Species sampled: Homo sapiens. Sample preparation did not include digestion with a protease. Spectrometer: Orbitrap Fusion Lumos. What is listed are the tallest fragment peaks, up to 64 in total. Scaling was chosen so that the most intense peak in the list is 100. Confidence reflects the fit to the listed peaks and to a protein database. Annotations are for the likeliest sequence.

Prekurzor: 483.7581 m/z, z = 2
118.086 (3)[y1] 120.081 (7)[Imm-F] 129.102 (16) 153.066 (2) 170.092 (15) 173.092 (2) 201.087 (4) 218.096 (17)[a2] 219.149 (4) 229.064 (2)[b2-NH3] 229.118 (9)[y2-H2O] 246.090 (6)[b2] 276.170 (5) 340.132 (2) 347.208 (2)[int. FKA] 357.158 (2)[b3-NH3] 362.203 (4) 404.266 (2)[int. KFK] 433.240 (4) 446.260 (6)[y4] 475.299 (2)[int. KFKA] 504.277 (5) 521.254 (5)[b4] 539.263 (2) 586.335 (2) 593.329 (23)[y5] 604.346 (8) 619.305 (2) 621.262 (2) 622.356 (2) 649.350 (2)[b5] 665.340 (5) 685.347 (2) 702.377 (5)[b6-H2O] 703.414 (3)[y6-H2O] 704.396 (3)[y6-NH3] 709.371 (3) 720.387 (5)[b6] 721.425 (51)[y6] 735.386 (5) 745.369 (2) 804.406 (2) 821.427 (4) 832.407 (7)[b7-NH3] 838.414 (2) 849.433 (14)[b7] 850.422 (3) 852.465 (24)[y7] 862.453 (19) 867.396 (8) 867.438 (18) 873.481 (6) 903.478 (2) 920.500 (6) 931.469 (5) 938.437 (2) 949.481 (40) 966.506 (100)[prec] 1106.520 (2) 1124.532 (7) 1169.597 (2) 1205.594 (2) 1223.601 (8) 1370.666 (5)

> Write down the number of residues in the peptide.
The peptide is 8 residues long.

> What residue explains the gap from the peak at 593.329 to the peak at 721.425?
The distance between the peaks is 128.096, which fits the residue mass of lysine (K), 128.095.

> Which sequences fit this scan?
NMKFKAEV (0.99)

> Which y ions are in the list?
y1, y4, y5, y6 and y7.